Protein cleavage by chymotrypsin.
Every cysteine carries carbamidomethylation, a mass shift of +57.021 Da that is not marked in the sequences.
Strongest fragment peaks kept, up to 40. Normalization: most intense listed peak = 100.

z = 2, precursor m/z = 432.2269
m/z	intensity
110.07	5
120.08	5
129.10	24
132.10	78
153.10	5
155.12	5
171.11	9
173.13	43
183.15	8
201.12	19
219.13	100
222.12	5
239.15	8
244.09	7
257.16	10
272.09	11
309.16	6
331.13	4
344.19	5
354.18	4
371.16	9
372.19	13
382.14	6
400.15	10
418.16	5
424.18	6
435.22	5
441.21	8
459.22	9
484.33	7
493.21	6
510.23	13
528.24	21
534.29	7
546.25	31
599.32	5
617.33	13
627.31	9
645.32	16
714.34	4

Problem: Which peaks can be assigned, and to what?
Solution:
132.10  y1 +L
219.13  y2 +S
257.16  b2 +KQ
372.19  b3 +D
459.22  b4 +S
546.25  b5 +S
645.32  b6 +V
201.12  y2-H2O
239.15  b2-H2O
354.18  b3-H2O
441.21  b4-H2O
528.24  b5-H2O
627.31  b6-H2O
714.34  b7-H2O
344.19  a3
617.33  a6
244.09  int QD
331.13  int QDS
418.16  int QDSS

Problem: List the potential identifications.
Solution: KQDSSVSL (confidence 99%)

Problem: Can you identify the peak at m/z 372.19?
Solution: It is b3 at m/z 372.19: the first 3 residues (KQD), charge 1+.

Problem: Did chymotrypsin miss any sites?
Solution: Missed sites: 0.